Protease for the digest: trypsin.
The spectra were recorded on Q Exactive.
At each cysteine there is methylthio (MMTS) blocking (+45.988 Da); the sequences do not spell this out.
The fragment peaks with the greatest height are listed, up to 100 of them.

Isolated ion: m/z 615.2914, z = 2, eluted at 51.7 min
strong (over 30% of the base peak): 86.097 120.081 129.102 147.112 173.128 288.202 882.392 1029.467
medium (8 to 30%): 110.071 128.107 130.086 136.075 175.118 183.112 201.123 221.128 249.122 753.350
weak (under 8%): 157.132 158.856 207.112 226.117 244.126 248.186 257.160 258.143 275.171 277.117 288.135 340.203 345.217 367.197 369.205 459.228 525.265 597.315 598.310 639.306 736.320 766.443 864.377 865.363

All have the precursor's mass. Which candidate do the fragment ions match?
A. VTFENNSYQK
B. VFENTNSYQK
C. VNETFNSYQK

Answer: A (VTFENNSYQK).

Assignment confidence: 99%
Fragment annotation:
120.081 → immonium F
129.102 → y1-H2O
130.086 → y1-NH3
136.075 → immonium Y
147.112 → y1
173.128 → a2
183.112 → b2-H2O
201.123 → b2
221.128 → internal TF-CO
249.122 → internal TF
257.160 → y2-H2O
258.143 → y2-NH3
275.171 → y2
277.117 → internal FE
525.265 → y4
639.306 → y5
736.320 → y6-NH3
753.350 → y6
864.377 → y7-H2O
865.363 → y7-NH3
882.392 → y7
1029.467 → y8